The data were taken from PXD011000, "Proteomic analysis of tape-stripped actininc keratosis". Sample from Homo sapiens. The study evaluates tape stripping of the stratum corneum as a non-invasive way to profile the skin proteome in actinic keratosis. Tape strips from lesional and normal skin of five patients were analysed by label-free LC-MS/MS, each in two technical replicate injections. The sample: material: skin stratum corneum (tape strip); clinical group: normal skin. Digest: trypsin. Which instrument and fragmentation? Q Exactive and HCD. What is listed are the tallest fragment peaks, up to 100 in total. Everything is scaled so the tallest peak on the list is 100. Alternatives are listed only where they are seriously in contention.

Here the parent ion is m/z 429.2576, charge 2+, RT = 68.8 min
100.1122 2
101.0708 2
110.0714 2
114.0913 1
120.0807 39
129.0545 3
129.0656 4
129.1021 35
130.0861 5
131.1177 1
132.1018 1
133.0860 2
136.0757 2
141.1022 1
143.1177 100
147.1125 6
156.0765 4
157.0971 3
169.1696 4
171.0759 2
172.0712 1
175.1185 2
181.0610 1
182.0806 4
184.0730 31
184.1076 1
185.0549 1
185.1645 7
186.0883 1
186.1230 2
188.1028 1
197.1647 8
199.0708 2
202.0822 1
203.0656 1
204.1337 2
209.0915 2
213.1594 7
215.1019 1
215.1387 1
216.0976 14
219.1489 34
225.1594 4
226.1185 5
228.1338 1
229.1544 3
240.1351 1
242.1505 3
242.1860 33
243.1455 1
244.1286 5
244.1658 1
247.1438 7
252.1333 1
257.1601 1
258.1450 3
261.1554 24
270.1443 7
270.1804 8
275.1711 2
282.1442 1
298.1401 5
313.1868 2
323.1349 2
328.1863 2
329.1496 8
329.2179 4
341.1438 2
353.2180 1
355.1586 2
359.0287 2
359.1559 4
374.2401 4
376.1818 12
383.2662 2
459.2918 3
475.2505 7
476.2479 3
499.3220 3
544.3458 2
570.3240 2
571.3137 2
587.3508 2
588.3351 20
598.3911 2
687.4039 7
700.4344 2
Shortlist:
  [Carbamidomethyl]-IVLVDNK - good
Theoretical neutral mass: 856.5018 Da
Error: -1.4 ppm
Cleavages seen: 6 of 6
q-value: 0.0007
Source protein: Immunoglobulin J chain (JCHAIN, P01591)
Neutral mass: 856.501 Da
Order taken from the database: none
Peak annotations:
y1-H2O	129.1021
y1-NH3	130.0861
a1	143.1177
y1	147.1125
int VL-CO	185.1645
int VL	213.1594
int VD	215.1019
a2	242.1860
y2-H2O	243.1455
y2-NH3	244.1286
y2	261.1554
b2	270.1804
int LVD	328.1863
y3-NH3	359.1559
y3	376.1818
b3	383.2662
y4	475.2505
y5-H2O	570.3240
y5-NH3	571.3137
y5	588.3351
y6	687.4039